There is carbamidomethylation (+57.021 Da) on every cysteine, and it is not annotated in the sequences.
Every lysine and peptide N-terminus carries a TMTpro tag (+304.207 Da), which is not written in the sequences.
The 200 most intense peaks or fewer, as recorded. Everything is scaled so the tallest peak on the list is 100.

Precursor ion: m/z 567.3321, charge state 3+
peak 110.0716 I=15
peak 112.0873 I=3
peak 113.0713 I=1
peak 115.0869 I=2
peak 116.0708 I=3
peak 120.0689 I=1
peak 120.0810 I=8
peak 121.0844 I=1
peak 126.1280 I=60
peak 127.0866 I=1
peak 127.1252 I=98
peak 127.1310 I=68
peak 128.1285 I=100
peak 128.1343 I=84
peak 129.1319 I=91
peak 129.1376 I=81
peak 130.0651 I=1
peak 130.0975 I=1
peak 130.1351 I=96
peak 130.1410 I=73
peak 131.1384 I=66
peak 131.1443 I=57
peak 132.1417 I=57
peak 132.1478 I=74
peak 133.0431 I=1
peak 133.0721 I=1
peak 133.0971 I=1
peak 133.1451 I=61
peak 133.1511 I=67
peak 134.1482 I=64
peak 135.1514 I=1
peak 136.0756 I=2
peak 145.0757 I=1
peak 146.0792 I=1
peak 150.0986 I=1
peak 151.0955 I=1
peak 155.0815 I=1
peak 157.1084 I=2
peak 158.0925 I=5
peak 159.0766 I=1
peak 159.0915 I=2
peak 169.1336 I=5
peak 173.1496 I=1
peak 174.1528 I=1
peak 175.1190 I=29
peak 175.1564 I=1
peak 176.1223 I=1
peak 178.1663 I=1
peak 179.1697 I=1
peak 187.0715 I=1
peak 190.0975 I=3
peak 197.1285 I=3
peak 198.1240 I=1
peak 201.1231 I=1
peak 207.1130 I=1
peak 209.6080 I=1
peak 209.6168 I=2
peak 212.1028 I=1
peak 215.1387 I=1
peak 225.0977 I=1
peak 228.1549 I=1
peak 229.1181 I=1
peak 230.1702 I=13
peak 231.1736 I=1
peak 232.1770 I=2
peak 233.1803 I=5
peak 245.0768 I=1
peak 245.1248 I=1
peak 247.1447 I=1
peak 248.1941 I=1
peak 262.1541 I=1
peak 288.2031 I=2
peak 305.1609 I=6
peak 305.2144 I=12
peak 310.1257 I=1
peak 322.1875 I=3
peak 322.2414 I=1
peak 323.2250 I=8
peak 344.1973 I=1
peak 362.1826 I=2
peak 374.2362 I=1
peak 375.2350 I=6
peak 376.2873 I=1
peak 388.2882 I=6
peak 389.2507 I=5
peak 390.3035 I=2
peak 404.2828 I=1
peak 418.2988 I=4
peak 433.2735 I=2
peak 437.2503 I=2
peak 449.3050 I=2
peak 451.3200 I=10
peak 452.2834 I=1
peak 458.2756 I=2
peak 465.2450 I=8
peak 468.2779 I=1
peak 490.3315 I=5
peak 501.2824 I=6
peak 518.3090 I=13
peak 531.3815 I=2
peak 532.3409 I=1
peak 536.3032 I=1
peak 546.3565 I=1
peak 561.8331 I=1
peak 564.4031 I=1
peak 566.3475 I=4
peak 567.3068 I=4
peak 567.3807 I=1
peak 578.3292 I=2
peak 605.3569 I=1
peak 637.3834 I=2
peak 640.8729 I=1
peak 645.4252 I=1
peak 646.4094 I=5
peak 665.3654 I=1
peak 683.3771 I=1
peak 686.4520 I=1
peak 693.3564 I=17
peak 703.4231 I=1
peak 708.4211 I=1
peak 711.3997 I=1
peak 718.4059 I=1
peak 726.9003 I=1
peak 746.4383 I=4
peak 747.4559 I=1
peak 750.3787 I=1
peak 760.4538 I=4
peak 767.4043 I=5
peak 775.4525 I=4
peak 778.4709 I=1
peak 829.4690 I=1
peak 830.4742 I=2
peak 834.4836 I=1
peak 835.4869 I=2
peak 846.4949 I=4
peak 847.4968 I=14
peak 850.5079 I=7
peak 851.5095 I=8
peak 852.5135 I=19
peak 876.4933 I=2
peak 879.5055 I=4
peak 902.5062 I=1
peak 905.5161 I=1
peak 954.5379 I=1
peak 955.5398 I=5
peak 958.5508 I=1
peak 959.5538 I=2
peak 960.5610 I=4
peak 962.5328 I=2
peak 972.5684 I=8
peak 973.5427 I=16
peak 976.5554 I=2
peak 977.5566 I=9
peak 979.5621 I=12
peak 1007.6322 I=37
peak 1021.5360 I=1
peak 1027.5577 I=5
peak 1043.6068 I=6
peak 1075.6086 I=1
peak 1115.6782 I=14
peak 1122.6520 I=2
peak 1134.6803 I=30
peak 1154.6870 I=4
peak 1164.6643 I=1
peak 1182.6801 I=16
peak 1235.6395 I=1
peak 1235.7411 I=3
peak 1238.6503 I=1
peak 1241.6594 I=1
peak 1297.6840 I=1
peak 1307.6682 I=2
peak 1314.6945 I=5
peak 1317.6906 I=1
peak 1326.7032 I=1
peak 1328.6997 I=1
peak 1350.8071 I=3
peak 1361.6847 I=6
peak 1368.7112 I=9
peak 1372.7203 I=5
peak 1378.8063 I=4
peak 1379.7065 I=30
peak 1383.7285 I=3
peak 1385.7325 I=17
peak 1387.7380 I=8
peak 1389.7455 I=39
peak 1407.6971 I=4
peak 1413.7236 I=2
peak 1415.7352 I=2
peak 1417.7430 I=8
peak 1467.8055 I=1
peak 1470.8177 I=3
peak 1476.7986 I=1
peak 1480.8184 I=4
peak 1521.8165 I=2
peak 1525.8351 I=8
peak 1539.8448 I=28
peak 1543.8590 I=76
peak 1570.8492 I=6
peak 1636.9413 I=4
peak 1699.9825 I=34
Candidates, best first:
1. CLN[+0.9840]GKPVFR	99%
Mods: deamidation on N3
Elemental formula: C64[13C]14H128N16[15N]4O19S
Calculated mass: 1698.9736 Da
Matched intensity: 69%
Backbone bonds with an ion: 7 of 8
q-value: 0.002
Organism: Python bivittatus
Peak identities: 128.1285 [tag reporter], 127.1252 [tag reporter], 130.1351 [tag reporter], 129.1319 [tag reporter], 128.1343 [tag reporter], 129.1376 [tag reporter], 132.1478 [tag reporter], 130.1410 [tag reporter], 127.1310 [tag reporter], 133.1511 [tag reporter], 131.1384 [tag reporter], 134.1482 [tag reporter], 133.1451 [tag reporter], 126.1280 [tag reporter], 131.1443 [tag reporter], 132.1417 [tag reporter], 1007.6322 [y6], 1699.9825 [prec], 175.1190 [y1], 693.3564 [b3], 1182.6801 [b5], 518.3090 [y4], 305.2144 [cleaved tag], 120.0810 [imm. F], 465.2450 [b1], 305.1609 [y2-NH3], 501.2824 [y4-NH3], 158.0925 [y1-NH3], 1154.6870 [a5], 1378.8063 [b7], 1235.7411 [y8], 112.0873 [imm. R-NH3], 1350.8071 [a7], 322.1875 [y2], 1122.6520 [y7], 437.2503 [a1], 578.3292 [b2], 157.1084 [y1-H2O], 1164.6643 [b5-H2O], 561.8331 [y7 2+], 344.1973 [int PVF], 665.3654 [a3], 133.0431 [imm. C(cam)], 750.3787 [b4], 605.3569 [int N[+0.9840]GK], 176.1223 [y1 isotope], 686.4520 [int GKPV], 121.0844 [imm. F isotope], 135.1514 [tag reporter]

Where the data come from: Sample: Python bivittatus. Sample details: material: heart ventricle tissue; mixed: pooled feeding timepoints (TMT multiplex). Protease used: trypsin. Acquisition was done on Q Exactive HF-X. Fragments with a clear isotope pattern were recalculated as singly charged ions.